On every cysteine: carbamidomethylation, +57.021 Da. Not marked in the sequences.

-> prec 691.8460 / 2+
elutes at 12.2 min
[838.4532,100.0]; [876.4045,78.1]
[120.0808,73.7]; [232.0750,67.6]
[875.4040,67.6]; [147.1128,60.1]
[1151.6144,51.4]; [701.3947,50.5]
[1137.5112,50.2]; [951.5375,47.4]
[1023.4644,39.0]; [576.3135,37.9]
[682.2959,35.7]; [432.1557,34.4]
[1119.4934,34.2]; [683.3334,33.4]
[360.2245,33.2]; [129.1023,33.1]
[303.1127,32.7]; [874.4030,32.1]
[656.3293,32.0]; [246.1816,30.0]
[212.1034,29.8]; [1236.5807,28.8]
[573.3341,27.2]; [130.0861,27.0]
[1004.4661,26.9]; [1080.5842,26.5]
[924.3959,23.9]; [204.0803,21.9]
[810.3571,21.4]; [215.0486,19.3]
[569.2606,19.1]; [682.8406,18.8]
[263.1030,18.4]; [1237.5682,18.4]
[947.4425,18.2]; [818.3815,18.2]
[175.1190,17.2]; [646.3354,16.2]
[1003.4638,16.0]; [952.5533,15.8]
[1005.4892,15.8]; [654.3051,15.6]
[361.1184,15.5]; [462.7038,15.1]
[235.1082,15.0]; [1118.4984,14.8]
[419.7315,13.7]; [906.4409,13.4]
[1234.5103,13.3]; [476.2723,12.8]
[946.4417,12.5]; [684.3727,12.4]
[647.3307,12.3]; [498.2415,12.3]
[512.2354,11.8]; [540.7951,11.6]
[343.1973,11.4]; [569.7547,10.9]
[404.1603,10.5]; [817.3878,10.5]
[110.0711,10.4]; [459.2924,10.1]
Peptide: ACAELHQNVNVK
Certainty: 99%
Competing matches: none
Chemical formula: C57H95N19O19S | Calculated mass: 1381.6772 Da | Precursor mass error: +0.2 ppm | Matched intensity: 66% | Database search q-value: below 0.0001 | Protein match: Vacuolar protein sorting-associated protein 35 (Vps35, Q9EQH3) | Location: 285-296 | Observed mass: 1381.677 Da
Peak labels: {"y7": 838.4532, "b2": 232.0750, "y1": 147.1128, "y10": 1151.6144, "y6": 701.3947, "b10": 1137.5112, "y8": 951.5375, "b9": 1023.4644, "y10 2+": 576.3135, "b6": 682.2959, "b4": 432.1557, "b10-H2O": 1119.4934, "precursor-NH3 2+": 683.3334, "y3": 360.2245, "y1-H2O": 129.1023, "b3": 303.1127, "y11 2+": 656.3293, "y2": 246.1816, "b11": 1236.5807, "y5": 573.3341, "y1-NH3": 130.0861, "y9": 1080.5842, "b8": 924.3959, "a2": 204.0803, "b7": 810.3571, "b10 2+": 569.2606, "precursor-H2O 2+": 682.8406, "a6": 654.3051, "int(CAE)": 361.1184, "b8 2+": 462.7038, "y7 2+": 419.7315, "y8 2+": 476.2723, "y6-NH3": 684.3727, "b9 2+": 512.2354, "y9 2+": 540.7951, "y3-NH3": 343.1973, "a4": 404.1603, "imm. H": 110.0711, "y4": 459.2924}

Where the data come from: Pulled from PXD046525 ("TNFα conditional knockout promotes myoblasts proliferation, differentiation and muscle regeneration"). Sample species: Mus musculus. Experimental condition: material: primary myoblasts; genotype: floxed control (Tnf flox); time: 2 days differentiation; extract: cytoplasmic protein fraction. Proteins were subjected to digestion with trypsin. The fragmentation method was HCD, and the measurements were made on Orbitrap Exploris 480.